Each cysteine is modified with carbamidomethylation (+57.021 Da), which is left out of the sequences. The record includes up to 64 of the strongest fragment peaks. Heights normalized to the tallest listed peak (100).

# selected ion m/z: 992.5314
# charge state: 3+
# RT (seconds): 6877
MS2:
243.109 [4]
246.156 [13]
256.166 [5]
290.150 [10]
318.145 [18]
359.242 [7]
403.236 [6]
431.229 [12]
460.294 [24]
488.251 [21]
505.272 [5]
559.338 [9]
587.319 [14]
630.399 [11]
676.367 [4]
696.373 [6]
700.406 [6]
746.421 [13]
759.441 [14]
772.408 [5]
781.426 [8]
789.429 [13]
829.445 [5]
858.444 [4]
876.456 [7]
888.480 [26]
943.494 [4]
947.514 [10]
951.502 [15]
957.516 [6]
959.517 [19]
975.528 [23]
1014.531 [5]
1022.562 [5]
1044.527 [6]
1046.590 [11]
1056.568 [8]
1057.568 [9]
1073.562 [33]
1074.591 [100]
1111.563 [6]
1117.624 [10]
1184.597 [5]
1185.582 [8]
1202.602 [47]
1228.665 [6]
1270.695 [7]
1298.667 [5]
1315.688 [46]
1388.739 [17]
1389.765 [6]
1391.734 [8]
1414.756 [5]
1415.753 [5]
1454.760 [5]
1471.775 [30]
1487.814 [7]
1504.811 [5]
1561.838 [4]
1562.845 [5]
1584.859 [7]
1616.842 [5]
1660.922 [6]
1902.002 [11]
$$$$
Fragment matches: y(2) at 246.156, PGY internal at 318.145, y(3) at 359.242, PGYL internal at 431.229, y(4) at 460.294, b(5)-NH3 at 488.251, b(5) at 505.272, PGYLGV internal at 587.319, y(6) at 630.399, b(14)++ at 696.373, y(7) at 759.441, b(8)-NH3 at 772.408, b(16)++ at 781.426, b(8) at 789.429, b(9)-H2O at 858.444, b(9) at 876.456, y(8) at 888.480, y(18)++ at 951.502, b(10)-H2O at 957.516, y(9) at 959.517, b(10) at 975.528, b(11)-NH3 at 1057.568, y(10) at 1073.562, b(11) at 1074.591, y(11)-H2O at 1184.597, y(11)-NH3 at 1185.582, y(11) at 1202.602, b(13) at 1228.665, y(12)-NH3 at 1298.667, y(12) at 1315.688, b(14) at 1391.734, y(13) at 1414.756, y(13) 13C at 1415.753, y(14)-NH3 at 1454.760, y(14) at 1471.775, b(15) at 1504.811, b(16) at 1561.838, b(16) 13C at 1562.845, y(15) at 1584.859, b(17) at 1660.922, y(18) at 1902.002
Rank 1: KFASAANVSVVPGYLGVIENAEEAVTIAR (prob. 99%)
Precursor mass error: -1.3 ppm | Observed mass: 2974.572 Da | Stretches of unproven order: K1-A5, A6-V8, P12-G13, A24-V25, A28-R29

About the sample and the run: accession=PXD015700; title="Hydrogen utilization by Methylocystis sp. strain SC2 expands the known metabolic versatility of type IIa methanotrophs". Sampled organism(s): Methylocystis hydrogenophila. Sample details: strain: SC2; material: cells. Protease: trypsin. Spectrometer: Q Exactive.